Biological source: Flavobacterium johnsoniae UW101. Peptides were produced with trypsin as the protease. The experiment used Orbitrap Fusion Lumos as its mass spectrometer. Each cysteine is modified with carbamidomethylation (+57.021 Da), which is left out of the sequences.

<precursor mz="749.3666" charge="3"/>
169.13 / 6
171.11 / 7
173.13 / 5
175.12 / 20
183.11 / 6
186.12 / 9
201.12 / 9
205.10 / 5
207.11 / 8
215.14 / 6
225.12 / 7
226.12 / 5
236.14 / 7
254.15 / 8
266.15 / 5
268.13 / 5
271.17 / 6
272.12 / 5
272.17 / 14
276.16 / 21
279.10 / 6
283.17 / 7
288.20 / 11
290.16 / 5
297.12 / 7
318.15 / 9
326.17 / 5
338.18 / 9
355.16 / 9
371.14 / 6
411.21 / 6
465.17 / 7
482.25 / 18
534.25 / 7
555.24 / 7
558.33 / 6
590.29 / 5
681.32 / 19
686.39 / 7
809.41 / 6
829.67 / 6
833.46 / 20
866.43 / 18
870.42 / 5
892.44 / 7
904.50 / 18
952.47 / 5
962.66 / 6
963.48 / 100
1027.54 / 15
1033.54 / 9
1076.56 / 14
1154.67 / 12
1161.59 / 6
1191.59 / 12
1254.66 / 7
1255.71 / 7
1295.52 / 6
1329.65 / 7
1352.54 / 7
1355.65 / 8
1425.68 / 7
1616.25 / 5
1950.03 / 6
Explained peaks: 963.48 [y8+] | 276.16 [y2+] | 175.12 [y1+] | 681.32 [y5+] | 866.43 [y7+] | 482.25 [y8++] | 1076.56 [y9+] | 1191.59 [y10+] | 186.12 [int(GK)] | 201.12 [int(SL)] | 318.15 [b2+] | 254.15 [b2-CH4SO+] | 534.25 [y4+] | 1425.68 [y12+] | 283.17 [int(PGK)] | 892.44 [b8+] | 279.10 [int(YD)] | 809.41 [y6+] | 183.11 [int(SL-H2O)] | 411.21 [b7++] | 173.13 [int(SL-CO)] | 326.17 [int(DIP)]
Hits:
#1 (ac)-M(ox)KTTTSLAYDIPGKFEETR, almost certain, 99%
PTMs: acetylation on the N-terminus and oxidation on M1 | Calculated monoisotopic mass: 2245.0936 Da | Precursor mass error: -7.0 ppm | Intensity explained: 50% | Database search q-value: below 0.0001 | Source protein: Glucosamine-6-phosphate deaminase (nagB, A5FAF3) | Location: 1-19 | Organism: Flavobacterium johnsoniae | Neutral mass: 2245.078 Da | Order not fixed by the main ion series: M1-K2, T3-L7